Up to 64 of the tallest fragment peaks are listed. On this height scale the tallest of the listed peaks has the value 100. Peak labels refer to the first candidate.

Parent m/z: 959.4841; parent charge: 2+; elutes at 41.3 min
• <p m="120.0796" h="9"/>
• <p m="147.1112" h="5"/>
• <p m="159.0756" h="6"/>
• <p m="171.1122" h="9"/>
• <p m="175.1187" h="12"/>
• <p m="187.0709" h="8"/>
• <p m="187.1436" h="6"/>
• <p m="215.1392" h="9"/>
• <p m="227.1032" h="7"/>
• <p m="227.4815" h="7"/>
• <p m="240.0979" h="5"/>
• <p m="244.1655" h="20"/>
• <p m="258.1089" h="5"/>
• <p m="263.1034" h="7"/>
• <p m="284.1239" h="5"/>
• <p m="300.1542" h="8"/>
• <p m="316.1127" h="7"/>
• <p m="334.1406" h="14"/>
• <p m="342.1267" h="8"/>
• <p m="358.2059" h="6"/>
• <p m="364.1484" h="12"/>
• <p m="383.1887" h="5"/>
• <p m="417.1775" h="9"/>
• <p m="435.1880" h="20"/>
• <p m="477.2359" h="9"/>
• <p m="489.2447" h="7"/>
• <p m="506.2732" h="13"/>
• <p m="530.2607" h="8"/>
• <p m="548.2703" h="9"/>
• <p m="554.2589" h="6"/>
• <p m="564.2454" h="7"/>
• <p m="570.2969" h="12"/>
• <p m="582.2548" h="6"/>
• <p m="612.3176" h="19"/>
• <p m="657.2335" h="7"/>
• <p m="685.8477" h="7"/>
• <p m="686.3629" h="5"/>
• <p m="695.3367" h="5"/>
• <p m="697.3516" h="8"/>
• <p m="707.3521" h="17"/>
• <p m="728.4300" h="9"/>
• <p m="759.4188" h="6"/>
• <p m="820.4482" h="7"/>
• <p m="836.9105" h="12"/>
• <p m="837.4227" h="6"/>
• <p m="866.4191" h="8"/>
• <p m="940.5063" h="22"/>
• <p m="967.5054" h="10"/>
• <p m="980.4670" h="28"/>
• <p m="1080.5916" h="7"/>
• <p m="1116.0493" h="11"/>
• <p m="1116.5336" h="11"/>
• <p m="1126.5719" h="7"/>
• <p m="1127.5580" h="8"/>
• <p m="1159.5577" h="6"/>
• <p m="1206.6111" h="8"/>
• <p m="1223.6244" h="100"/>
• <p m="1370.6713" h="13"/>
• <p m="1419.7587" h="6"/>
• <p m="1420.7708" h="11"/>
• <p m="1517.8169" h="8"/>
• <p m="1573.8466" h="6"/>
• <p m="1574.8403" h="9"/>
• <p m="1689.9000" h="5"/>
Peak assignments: 147.1112 -> y1 +K; 244.1655 -> y2 +P; 358.2059 -> y3 +N; 728.4300 -> y6 +KEL; 940.5063 -> y8 +PD; 1126.5719 -> y10 +GE; 1223.6244 -> y11 +P; 612.3176 -> y11^2; 1370.6713 -> y12 +F; 685.8477 -> y12^2; 215.1392 -> b2 +IT; 477.2359 -> b4 +FD; 548.2703 -> b5 +A; 695.3367 -> b6 +F; 1206.6111 -> y11-NH3; 530.2607 -> b5-H2O; 187.1436 -> a2; 159.0756 -> internal DA-CO; 187.0709 -> internal DA; 227.1032 -> internal EP; 263.1034 -> internal FD; 284.1239 -> internal PGE; 334.1406 -> internal FDA; 342.1267 -> internal EPD; 364.1484 -> internal TFD; 435.1880 -> internal TFDA; 697.3516 -> internal PDKELN; 120.0796 -> immonium F
Proposed sequence: ITFDAFPGEPDKELNPK (very high, 99%)
Error: +0.9 ppm | Share of listed intensity explained: 54% | Backbone bonds with an ion: 10 of 16 | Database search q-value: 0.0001 | Organism: Bos taurus | Measured neutral mass: 1916.954 Da
Apparently also in the isolation window: IGEEQSPEDAEDGPPELLFIHGGHTAK, 3+, precursor 958.46. Ions: 171.1122 -> b2; 300.1542 -> b3; 570.2969 -> y6; 707.3521 -> y7; 967.5054 -> y9; 1080.5916 -> y10; 1573.8466 -> y15

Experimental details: organism=Bos taurus. Sample details: strain: Holstein; material: rumen epithelium. Proteins were cut into peptides with trypsin. Instrument and fragmentation method: Q Exactive HF, HCD.